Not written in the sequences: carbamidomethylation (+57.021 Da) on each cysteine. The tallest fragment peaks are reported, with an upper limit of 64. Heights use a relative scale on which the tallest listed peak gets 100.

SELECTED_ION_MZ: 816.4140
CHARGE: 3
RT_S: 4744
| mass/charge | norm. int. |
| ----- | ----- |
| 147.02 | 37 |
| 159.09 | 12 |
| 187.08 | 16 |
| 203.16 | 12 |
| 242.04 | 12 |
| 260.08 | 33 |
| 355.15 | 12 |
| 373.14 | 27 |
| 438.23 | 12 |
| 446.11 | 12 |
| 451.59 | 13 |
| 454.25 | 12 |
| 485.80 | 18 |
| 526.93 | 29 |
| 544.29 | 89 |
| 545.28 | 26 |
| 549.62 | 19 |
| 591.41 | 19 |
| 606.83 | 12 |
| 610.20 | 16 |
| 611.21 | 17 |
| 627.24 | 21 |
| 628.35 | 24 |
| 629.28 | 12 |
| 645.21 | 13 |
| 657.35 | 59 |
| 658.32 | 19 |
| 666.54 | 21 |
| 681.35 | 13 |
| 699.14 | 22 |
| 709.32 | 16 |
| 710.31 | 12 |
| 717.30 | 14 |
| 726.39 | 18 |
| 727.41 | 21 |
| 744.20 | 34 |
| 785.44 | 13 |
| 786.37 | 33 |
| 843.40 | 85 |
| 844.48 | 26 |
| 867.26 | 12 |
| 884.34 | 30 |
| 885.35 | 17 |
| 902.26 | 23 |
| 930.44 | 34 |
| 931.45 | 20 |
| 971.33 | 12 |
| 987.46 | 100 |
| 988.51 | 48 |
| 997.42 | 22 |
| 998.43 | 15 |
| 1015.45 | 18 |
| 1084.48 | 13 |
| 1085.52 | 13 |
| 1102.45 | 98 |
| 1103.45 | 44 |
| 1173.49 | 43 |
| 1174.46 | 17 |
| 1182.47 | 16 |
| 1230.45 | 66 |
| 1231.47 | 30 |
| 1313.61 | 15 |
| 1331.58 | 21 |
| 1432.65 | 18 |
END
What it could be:
* VSNNETVGTITTGADGSGEIGNLLK - very strong, 99%
Chemical formula: C101H171N29O41 | Precursor error: +0.6 ppm | Explained intensity: 76% | Bond coverage: 16 of 24 | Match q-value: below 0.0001 | Protein match: LPXTG-motif cell wall anchor domain protein (HMPREF0389_01336, D6GT98) | Location: 364-388 | Organism: Filifactor alocis | Measured neutral mass: 2446.220 Da | Stretches of unproven order: V1-T6, G8-I10, G21-N22
Fragment annotation: y1 +K 147.02, y2 +L 260.08, y3 +L 373.14, y5 +GN 544.29, y6 +I 657.35, y7 +E 786.37, y8 +G 843.40, y9 +S 930.44, y10 +G 987.46, y11 +D 1102.45, y12 +A 1173.49, y13 +G 1230.45, y14 +T 1331.58, y14(2+) 666.54, y15 +T 1432.65, y15(2+) 717.30, b6 645.21, b7 +V 744.20, b10 +GTI 1015.45, y2-18 242.04, y3-18 355.15, y11-18 1084.48, y13-18(2+) 606.83, y14-18 1313.61, b6-18 627.24, b9-18 884.34, b10-18 997.42, a2 159.09, b2 or y3(2+) 187.08, b9 or y19(2+) 902.26, b23-18(2+) or y11-17 1085.52, y5 M+1 545.28, y6 M+1 658.32, y8 M+1 844.48, b9-18 M+1 885.35, y9 M+1 931.45, y10 M+1 988.51, y11 M+1 1103.45, y13 M+1 1231.47

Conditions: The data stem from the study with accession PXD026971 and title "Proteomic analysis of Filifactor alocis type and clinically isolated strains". The biological source of the sample is Filifactor alocis. Plate-grown cells (FAA, anaerobic, 3 days) suspended in PBS, digested with PreOmics iST kit; nano-LC C18 (EASY-Spray) 110 min gradient, Orbitrap Fusion DDA, HCD ion trap MS/MS; pooled reference sample for Progenesis label-free quantification. The sample: material: cells; medium: fastidious anaerobe agar; time: 3 days; extract: tryptic digest (PreOmics iST). Digestion was done with trypsin. Which instrument and fragmentation? Orbitrap Fusion and HCD. Fragment tolerance: 0.5 m/z.